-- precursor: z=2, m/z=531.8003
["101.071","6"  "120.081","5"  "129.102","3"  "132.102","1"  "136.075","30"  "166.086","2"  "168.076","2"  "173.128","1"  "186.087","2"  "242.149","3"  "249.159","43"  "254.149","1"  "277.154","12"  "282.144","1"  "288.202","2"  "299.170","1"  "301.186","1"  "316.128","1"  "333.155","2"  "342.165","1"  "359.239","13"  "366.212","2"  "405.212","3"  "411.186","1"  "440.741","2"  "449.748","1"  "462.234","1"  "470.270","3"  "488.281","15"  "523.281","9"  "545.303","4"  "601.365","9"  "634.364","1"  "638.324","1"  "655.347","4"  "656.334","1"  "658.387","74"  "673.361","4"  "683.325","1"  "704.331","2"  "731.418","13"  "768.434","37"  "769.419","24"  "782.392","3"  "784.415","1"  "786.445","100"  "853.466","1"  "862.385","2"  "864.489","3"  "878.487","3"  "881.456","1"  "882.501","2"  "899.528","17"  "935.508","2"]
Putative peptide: YLQGLEARL
Posterior probability: 0.99
Mods: none | Calculated monoisotopic mass: 1061.5869 Da | Precursor mass error: -0.8 ppm | Explained intensity: 85% | Bond coverage: 8 of 8 | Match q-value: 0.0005 | From protein: Cyclic AMP-dependent transcription factor ATF-6 beta (ATF6B, Q99941) | Protein positions: 349-357 | Measured neutral mass: 1061.586 Da
Peak annotations: 132.102 [y1], 288.202 [y2], 359.239 [y3], 488.281 [y4], 601.365 [y5], 301.186 [y5++], 658.387 [y6], 786.445 [y7], 899.528 [y8], 277.154 [b2], 405.212 [b3], 462.234 [b4], 470.270 [y4-H2O], 768.434 [y7-H2O], 769.419 [y7-NH3], 882.501 [y8-NH3], 249.159 [a2], 523.281 [parent-NH3++], 186.087 [internal QG], 242.149 [internal LQ], 299.170 [internal LQG], 101.071 [imm. Q], 136.075 [imm. Y]

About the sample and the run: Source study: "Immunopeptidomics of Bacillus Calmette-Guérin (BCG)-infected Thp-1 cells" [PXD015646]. The sample: organism: Homo sapiens infected with Mycobacterium bovis BCG; strain: THP-1; material: macrophage-like cells (PMA-differentiated); treatment: infection with BCG-GFP; extract: HLA class I-bound peptides (W6/32 immunoprecipitation); fraction: pooled even HPLC fractions. Enzyme: none (no digestion step). Instrument | Orbitrap Fusion Lumos.